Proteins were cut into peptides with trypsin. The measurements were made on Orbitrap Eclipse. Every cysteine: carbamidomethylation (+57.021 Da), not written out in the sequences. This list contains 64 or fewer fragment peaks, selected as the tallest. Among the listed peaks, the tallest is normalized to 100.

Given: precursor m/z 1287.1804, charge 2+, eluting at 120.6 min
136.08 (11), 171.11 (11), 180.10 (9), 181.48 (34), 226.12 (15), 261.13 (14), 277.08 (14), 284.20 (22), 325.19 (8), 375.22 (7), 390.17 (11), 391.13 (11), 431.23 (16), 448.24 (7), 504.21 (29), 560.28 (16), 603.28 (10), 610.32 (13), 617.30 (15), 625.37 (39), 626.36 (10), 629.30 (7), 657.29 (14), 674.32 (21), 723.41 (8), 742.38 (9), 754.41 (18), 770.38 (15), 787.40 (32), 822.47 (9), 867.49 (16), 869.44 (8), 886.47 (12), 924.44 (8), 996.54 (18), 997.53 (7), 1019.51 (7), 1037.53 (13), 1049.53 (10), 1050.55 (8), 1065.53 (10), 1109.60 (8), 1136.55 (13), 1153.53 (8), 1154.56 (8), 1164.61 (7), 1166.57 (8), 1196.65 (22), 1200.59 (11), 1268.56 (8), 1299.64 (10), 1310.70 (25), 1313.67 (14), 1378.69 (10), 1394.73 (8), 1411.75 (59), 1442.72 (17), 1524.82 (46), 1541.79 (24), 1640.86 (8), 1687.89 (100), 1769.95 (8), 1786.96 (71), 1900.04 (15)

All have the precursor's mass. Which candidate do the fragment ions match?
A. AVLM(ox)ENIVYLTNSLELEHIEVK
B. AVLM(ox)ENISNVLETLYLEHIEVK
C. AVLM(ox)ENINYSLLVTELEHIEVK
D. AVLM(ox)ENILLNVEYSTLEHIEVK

A.

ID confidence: confident
Marked peaks: 375.22 is y_3 +EVK; 625.37 is y_5 +HI; 754.41 is y_6 +E; 867.49 is y_7 +L; 996.54 is y_8 +E; 1196.65 is y_10 +SL; 1310.70 is y_11 +N; 1411.75 is y_12 +T; 1524.82 is y_13 +L; 1687.89 is y_14 +Y; 1786.96 is y_15 +V; 1900.04 is y_16 +I; 171.11 is b_2 +AV; 284.20 is b_3 +L; 431.23 is b_4 +M(ox); 560.28 is b_5 +E; 674.32 is b_6 +N; 787.40 is b_7 +I; 886.47 is b_8 +V; 1049.53 is b_9 +Y; 1394.73 is y_12-NH3; 1769.95 is y_15-NH3; 610.32 is b_6-CH4SO; 657.29 is b_6-NH3; 723.41 is b_7-CH4SO; 770.38 is b_7-NH3; 822.47 is b_8-CH4SO; 869.44 is b_8-NH3; 261.13 is internal LM(ox); 277.08 is internal M(ox)E; 390.17 is internal LM(ox)E; 391.13 is internal M(ox)EN; 504.21 is internal LM(ox)EN; 136.08 is Y immonium